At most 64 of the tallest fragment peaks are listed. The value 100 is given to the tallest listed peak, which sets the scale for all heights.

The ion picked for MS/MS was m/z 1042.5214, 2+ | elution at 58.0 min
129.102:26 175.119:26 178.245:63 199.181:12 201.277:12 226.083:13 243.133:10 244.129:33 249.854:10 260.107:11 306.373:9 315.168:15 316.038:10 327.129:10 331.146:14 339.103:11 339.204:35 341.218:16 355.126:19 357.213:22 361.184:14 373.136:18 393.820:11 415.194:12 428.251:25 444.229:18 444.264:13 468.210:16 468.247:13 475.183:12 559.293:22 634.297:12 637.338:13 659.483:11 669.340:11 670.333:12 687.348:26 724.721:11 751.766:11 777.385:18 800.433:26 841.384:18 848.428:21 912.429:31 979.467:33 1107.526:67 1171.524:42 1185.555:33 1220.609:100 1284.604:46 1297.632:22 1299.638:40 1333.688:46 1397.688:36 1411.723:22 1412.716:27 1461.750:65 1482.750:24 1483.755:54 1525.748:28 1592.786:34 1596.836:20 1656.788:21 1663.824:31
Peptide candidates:
* DKLAMQIIQMAGM[Oxidation]YLGER (confidence 99%)
PTMs: oxidation on M13; Formula: C89H150N24O27S3; Error: +0.9 ppm; Intensity explained: 62%; Backbone bonds with an ion: 12 of 17; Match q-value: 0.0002
Peak identities: 175.119 [y1], 244.129 [b2], 260.107 [internal MAG], 331.146 [internal AMQ], 339.204 [b3-H2O], 357.213 [b3], 361.184 [y3], 428.251 [b4], 444.229 [internal LAMQ], 444.264 [internal KLAM], 559.293 [b5], 634.297 [y11-NH3^2], 637.338 [y5], 669.340 [b6-H2O], 670.333 [b6-NH3], 687.348 [b6], 777.385 [y7-CH4SO], 800.433 [b7], 841.384 [y7], 848.428 [y8-CH4SO], 912.429 [y8], 979.467 [y9-CH4SO], 1107.526 [y10-CH4SO], 1171.524 [y10], 1220.609 [y11-CH4SO], 1284.604 [y11], 1333.688 [y12-CH4SO], 1397.688 [y12], 1461.750 [y13-CH4SO], 1525.748 [y13], 1592.786 [b14-H2O], 1656.788 [y14], 1663.824 [y15-CH4SO]

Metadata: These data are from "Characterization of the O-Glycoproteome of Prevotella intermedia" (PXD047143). Material from Prevotella intermedia ATCC 25611 = DSM 20706 was analysed. Sample conditions: strain: ATCC 25611. The proteins were cleaved with trypsin. MS/MS on Orbitrap Fusion Lumos, fragmentation by HCD.